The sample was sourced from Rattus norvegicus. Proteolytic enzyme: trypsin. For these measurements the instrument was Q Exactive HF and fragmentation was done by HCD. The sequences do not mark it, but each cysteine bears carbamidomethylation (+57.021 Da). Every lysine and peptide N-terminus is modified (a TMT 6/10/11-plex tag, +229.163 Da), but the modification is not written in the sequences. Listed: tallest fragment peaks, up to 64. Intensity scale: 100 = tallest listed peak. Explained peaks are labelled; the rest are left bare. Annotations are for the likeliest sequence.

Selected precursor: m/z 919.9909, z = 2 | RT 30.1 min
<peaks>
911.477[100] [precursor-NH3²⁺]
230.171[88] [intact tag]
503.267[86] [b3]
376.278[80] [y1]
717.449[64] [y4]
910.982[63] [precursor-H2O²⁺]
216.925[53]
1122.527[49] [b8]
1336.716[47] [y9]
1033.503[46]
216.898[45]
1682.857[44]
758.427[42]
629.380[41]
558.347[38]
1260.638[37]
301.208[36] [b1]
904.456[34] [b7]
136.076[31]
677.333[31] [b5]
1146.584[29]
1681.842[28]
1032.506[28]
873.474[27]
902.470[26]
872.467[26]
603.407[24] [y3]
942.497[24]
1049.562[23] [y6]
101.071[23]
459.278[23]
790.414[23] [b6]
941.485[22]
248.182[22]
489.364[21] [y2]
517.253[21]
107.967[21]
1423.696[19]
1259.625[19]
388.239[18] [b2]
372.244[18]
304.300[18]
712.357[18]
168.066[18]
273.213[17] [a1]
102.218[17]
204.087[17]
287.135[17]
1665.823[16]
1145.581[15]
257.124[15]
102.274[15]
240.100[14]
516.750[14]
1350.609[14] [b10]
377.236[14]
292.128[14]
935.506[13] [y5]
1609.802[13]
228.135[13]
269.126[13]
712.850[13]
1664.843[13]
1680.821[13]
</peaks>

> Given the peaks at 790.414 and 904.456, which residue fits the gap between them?
For a gap of 114.042, the match is asparagine (N), with residue mass 114.043.

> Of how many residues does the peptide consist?
Residues: 12.

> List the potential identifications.
ASDSSINW[Dioxidation]NNLK
ID confidence: fairly high

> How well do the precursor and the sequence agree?
The calculated m/z equals 919.9861; accordingly, the error equals +5.3 ppm.